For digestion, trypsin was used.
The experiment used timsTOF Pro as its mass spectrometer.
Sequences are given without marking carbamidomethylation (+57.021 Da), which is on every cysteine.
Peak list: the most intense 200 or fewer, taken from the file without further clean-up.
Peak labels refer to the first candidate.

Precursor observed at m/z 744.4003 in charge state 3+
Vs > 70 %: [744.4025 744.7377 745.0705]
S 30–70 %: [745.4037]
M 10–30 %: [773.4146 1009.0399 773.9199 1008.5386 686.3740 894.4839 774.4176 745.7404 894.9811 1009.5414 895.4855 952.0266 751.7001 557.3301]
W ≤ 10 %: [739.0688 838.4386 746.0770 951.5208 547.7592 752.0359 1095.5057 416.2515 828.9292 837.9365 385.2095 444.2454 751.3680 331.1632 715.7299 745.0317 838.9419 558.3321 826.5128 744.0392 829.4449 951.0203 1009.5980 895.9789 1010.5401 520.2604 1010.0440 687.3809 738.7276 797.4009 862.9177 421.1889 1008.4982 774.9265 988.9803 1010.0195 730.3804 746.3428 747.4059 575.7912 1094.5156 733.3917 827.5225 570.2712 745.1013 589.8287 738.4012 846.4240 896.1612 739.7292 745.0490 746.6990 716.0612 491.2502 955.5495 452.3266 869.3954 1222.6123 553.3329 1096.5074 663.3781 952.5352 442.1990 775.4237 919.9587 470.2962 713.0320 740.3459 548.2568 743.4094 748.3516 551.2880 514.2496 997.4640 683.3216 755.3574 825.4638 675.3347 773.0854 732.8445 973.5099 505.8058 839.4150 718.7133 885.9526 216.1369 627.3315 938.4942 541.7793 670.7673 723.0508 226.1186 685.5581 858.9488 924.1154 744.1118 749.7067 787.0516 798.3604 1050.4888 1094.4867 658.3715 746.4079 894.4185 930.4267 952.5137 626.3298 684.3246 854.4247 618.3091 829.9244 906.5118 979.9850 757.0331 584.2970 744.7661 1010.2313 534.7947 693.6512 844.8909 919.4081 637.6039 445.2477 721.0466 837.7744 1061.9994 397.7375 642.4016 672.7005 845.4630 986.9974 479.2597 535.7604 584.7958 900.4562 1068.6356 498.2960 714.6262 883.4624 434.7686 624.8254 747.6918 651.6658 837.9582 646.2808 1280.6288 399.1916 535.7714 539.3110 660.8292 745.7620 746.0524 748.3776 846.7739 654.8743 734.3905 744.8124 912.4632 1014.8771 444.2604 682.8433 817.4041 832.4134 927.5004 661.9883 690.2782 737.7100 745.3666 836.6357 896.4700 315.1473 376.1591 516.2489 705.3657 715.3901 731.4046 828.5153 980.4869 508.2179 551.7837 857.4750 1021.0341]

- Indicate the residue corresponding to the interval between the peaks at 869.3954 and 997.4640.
  Taking the difference yields 128.0686, in agreement with glutamine (Q), residue mass 128.0586.

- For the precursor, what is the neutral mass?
  Computed: 2230.179 Da. Method: (m/z − 1.00728) × 3.

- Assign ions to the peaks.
  m/z 421.1889: y(3)
m/z 520.2604: y(4)
m/z 683.3216: y(5)
m/z 869.3954: y(6)
m/z 997.4640: y(7)
m/z 1094.5156: y(8)
m/z 547.7592: y(8)(2+)
m/z 1222.6123: y(9)
m/z 773.4146: y(12)(2+)
m/z 837.9365: y(13)(2+)
m/z 894.4839: y(14)(2+)
m/z 951.0203: y(15)(2+)
m/z 1008.5386: y(16)(2+)
m/z 672.7005: y(16)(3+)
m/z 715.3901: y(17)(3+)
m/z 216.1369: b(2)
m/z 331.1632: b(3)
m/z 444.2454: b(4)
m/z 557.3301: b(5)
m/z 686.3740: b(6)
m/z 1009.5980: b(9)
m/z 828.9292: y(13)-H2O(2+)
m/z 539.3110: b(5)-H2O
m/z 416.2515: a(4)
m/z 738.4012: parent-H2O(3+)
m/z 744.4025: parent(3+)
m/z 226.1186: PQ internal
m/z 315.1473: QW internal
m/z 452.3266: PLLK internal
m/z 470.2962: KDII internal
m/z 445.2477: b(4)+i
m/z 548.2568: y(8)(2+)+i
m/z 558.3321: b(5)+i
m/z 684.3246: y(5)+i
m/z 687.3809: b(6)+i
m/z 744.7377: parent(3+)+i
m/z 773.9199: y(12)(2+)+i
m/z 774.4176: y(12)(2+)+2i
m/z 774.9265: y(12)(2+)+3i
m/z 838.4386: y(13)(2+)+i
m/z 838.9419: y(13)(2+)+2i
m/z 894.9811: y(14)(2+)+i
m/z 895.4855: y(14)(2+)+2i
m/z 951.5208: y(15)(2+)+i
m/z 952.0266: y(15)(2+)+2i
m/z 952.5352: y(15)(2+)+3i
m/z 1009.0399: y(16)(2+)+i
m/z 1009.5414: y(16)(2+)+2i
m/z 1010.0440: y(16)(2+)+3i

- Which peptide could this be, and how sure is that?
  #1 SKDIIEPLLKPQWYVNCK - 99%